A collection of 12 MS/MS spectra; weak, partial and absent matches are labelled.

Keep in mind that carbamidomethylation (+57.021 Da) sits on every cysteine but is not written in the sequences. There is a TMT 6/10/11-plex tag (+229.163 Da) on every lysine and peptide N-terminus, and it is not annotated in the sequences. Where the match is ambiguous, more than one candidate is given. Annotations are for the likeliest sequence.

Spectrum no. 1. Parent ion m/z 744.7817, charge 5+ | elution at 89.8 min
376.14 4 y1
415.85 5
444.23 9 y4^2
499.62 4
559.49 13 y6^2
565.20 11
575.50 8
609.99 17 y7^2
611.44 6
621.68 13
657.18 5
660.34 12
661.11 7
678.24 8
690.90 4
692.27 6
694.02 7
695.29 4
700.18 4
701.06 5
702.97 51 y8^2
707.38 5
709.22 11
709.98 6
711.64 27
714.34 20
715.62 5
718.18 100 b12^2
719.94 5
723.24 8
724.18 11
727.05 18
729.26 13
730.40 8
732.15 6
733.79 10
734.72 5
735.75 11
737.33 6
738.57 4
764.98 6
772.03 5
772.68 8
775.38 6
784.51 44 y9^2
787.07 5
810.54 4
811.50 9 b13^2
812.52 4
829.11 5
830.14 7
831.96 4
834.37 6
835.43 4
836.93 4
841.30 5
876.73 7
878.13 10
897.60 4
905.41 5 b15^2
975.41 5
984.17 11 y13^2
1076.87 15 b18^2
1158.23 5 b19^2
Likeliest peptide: DGIHNVEGVAVDWMGDNLYWTDDGPKK via the M+1 peak, 0.99
Matched intensity: 42%
Bond coverage: 10 of 26
Order not fixed by the main ion series: D1-D12, D16-L18, G24-K26

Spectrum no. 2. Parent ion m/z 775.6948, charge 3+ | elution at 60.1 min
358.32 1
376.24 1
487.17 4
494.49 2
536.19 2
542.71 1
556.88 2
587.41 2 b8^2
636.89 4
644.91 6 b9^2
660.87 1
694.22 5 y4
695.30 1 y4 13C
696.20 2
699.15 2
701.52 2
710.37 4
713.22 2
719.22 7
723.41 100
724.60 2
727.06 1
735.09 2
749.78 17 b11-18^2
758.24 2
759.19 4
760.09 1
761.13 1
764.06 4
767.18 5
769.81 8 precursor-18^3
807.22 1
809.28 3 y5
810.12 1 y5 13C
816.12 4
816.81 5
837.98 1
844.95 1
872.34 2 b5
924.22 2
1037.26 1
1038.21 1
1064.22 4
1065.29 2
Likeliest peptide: EFTQHN[Deamidated]GEDLDDGTCK, 0.95
Error: -0.3 ppm
Matched intensity: 20%
Bond coverage: 5 of 15
Order not fixed by the main ion series: E1-H5, N6-E8, L10-D11, G13-K16

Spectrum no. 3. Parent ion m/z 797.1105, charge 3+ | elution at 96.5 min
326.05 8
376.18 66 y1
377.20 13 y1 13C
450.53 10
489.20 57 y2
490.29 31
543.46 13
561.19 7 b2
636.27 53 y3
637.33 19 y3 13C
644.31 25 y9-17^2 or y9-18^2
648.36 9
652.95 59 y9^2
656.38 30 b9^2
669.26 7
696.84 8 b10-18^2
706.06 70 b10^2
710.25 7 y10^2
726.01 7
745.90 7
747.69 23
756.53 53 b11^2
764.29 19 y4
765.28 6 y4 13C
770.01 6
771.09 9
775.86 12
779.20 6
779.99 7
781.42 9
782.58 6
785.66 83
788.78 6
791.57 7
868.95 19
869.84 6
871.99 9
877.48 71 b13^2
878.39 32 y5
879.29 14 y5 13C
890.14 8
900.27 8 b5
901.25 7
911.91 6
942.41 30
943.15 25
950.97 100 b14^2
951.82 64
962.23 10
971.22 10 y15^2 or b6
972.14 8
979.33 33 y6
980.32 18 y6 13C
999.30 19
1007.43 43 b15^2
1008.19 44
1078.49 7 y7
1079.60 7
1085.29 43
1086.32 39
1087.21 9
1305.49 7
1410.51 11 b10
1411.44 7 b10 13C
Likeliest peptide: W[Dioxidation]LPLEANPEVTNQFLK, 0.85; anything else, 0.15
Error: +0.1 ppm
Matched intensity: 58%
Bond coverage: 11 of 15
Order not fixed by the main ion series: W1-L2, P3-E5, P8-E9

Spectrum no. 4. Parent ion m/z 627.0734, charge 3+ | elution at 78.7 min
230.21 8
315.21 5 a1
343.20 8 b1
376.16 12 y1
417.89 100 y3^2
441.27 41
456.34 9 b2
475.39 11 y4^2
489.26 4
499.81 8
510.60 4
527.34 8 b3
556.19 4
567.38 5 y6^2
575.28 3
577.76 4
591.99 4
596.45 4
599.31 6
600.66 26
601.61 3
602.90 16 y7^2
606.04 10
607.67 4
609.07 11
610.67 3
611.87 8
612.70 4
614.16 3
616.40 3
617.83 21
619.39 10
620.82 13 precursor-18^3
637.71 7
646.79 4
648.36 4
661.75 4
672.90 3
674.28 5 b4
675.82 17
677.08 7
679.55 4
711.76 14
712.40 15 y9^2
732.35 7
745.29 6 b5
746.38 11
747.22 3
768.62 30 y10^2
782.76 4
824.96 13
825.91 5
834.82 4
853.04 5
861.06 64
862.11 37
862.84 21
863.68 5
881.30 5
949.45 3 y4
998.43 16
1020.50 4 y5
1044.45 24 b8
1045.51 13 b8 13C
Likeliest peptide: LLAFALADTKK via the M+1 peak, 0.99
Matched intensity: 38%
Bond coverage: 9 of 10
Order not fixed by the main ion series: T9-K10

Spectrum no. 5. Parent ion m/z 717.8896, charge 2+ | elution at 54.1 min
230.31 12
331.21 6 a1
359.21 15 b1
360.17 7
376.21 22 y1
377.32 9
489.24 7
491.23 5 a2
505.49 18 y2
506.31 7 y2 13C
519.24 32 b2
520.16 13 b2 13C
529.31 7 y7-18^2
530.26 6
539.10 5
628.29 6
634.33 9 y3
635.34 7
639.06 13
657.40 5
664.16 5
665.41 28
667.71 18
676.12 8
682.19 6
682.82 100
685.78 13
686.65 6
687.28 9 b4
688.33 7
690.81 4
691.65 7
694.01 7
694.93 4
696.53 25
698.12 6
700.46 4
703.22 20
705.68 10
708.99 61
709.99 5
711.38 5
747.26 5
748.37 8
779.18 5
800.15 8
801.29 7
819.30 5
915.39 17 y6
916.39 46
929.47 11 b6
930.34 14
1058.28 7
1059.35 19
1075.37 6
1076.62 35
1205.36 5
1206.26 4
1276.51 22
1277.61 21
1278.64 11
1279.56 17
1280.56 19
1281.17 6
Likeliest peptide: ECPALEEK via the M+1 peak, 0.99
Matched intensity: 20%
Bond coverage: 6 of 7
Order not fixed by the main ion series: P3-A4

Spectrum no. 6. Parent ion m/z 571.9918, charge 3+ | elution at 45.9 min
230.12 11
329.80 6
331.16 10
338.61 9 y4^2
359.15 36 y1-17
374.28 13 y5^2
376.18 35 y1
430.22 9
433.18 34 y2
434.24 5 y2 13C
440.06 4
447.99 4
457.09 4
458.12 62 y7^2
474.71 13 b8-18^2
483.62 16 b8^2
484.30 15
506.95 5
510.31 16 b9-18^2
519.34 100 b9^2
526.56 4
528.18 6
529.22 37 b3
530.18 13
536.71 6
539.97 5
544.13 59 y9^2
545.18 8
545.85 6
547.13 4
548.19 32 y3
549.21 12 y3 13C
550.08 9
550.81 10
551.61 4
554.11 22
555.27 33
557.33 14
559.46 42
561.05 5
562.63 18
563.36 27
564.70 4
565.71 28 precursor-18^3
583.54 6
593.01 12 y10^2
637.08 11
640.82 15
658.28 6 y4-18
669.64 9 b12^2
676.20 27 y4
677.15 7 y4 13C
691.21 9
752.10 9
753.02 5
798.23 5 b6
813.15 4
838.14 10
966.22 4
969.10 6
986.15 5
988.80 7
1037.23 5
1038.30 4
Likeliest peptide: SVIPDGPAAQDGK via the M+1 peak, 0.99
Matched intensity: 58%
Bond coverage: 8 of 12
Order not fixed by the main ion series: S1-I3, D5-G6, P7-A8

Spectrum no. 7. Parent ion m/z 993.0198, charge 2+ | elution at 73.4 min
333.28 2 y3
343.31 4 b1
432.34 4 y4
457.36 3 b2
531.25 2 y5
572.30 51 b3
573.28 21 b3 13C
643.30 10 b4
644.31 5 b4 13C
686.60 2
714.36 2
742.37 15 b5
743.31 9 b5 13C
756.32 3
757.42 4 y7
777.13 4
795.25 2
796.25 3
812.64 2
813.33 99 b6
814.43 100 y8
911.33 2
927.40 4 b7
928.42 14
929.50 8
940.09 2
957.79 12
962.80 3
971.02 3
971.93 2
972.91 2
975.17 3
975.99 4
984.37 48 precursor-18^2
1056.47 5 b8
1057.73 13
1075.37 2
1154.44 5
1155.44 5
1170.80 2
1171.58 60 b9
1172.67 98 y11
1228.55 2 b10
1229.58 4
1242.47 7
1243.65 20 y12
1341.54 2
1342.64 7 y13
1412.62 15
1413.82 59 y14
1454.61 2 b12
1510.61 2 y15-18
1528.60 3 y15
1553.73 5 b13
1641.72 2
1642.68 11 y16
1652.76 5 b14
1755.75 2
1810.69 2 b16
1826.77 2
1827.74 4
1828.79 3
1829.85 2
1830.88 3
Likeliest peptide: INDAVANEDGPQ[Deamidated]VVTGR, 0.90
Error: +9.4 ppm
Matched intensity: 82%
Bond coverage: 14 of 16
Order not fixed by the main ion series: P11-Q12, T15-G16

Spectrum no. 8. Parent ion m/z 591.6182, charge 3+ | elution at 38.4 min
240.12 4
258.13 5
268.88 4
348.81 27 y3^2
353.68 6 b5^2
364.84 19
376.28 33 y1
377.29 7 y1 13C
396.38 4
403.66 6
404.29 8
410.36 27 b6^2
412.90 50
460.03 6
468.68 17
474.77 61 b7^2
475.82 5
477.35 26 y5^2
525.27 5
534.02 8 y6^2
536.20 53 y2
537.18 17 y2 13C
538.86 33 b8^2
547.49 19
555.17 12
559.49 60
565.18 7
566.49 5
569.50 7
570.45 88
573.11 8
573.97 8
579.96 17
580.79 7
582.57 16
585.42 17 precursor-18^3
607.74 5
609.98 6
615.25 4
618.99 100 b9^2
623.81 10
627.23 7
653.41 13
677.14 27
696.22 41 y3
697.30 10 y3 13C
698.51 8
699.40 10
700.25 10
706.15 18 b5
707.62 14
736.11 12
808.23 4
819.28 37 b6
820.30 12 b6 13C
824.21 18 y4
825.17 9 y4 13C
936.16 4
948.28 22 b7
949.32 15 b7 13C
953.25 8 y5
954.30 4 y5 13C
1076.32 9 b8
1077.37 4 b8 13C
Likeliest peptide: GMAGCIEQCCK via the M+1 peak, 0.99
Matched intensity: 54%
Bond coverage: 6 of 10
Order not fixed by the main ion series: G1-C5

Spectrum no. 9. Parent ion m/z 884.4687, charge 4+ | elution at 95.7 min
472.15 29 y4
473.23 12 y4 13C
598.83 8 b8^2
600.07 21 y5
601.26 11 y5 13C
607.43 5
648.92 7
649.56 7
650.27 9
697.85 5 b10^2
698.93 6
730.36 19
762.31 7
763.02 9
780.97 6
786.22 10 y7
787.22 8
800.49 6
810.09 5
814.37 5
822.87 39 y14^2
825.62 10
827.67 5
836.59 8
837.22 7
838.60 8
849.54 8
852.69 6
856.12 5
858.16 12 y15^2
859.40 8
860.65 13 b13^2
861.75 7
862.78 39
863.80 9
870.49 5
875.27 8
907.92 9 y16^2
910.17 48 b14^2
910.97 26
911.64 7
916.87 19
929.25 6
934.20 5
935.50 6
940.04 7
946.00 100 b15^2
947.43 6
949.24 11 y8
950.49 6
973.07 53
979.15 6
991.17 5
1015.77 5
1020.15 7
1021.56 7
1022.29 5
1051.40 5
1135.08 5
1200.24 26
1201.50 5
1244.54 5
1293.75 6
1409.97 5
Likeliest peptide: GRNDTFYLTPEPVVAPNSPIWYSVQPISR via the M+2 peak, 0.75; GRNDTFYLTPEPVVAPN[Deamidated]SPIWYSVQPISR via the M+1 peak, 0.10
A deamidated peptide is hard to tell from a heavier isotope of the unmodified one.

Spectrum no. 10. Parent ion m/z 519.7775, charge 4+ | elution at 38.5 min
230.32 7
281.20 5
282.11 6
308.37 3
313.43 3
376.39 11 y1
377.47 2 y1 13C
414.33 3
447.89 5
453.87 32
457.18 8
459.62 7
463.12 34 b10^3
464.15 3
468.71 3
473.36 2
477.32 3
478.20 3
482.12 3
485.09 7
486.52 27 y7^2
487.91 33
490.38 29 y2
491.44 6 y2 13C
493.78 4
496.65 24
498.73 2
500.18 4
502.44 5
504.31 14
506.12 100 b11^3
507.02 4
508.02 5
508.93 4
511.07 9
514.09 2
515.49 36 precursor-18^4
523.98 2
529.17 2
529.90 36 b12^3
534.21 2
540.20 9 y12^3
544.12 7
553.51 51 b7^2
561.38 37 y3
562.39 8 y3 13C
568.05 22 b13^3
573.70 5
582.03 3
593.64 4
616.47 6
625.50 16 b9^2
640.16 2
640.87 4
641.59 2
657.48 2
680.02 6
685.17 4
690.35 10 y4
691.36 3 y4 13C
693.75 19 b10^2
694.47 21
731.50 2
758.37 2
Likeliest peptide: NDRYIVN[Deamidated]GSHEANK, 0.85; N[Deamidated]DRYIVNGSHEANK, 0.10
Localization is not certain.
Error: +0.4 ppm
Matched intensity: 61%
Bond coverage: 7 of 13
Order not fixed by the main ion series: N1-D2, R3-N7, G8-S9

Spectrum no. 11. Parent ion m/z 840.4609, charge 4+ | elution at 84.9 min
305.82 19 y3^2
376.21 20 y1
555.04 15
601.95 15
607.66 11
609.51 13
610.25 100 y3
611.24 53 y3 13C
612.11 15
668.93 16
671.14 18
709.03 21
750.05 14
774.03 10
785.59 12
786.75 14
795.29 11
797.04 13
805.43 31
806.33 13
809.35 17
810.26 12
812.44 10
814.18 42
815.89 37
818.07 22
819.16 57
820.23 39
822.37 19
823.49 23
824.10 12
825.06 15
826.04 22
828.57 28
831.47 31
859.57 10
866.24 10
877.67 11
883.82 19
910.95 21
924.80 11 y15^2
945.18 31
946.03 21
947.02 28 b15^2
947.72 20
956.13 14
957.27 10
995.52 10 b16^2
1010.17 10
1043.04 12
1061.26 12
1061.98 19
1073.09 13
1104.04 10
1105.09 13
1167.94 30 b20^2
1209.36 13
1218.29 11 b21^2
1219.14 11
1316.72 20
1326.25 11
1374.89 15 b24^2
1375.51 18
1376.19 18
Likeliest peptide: ENEGFGFVIISSLNRPESGATITVPHK via the M+1 peak, 0.98
Matched intensity: 23%
Bond coverage: 7 of 26
Order not fixed by the main ion series: E1-S12, L13-R15, E17-A20, I22-V24, P25-H26

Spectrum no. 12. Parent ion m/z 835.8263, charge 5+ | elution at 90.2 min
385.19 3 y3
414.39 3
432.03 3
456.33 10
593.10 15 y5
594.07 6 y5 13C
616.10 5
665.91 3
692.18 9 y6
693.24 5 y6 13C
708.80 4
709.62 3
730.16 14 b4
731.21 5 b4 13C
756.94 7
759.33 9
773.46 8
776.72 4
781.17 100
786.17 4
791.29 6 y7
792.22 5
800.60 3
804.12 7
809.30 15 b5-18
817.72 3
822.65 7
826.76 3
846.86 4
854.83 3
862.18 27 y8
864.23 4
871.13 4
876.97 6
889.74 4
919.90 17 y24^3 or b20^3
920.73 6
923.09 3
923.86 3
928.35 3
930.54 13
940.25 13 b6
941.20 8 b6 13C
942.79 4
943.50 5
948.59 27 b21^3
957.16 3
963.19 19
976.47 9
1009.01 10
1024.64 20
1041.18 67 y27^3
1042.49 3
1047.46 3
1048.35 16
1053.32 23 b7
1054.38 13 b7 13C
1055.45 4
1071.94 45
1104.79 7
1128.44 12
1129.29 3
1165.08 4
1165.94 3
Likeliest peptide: ELEEPLIPHEFYEQCIAHYESPEAAVAVVHALPR via the M+2 peak, 0.98
Matched intensity: 40%
Bond coverage: 9 of 33
Order not fixed by the main ion series: E1-E4, P5-L6, P8-S21, P22-V26, H30-A31, L32-R34

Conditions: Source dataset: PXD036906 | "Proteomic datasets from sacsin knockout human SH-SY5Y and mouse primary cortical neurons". Organism: Mus musculus. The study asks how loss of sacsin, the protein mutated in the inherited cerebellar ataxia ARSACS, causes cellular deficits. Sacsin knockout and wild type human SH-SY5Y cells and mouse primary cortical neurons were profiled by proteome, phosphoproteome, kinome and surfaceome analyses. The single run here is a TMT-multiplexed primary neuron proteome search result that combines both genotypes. Cleaved with trypsin. Fragmentation type: CID. Fragment m/z values are accurate only to about 0.5.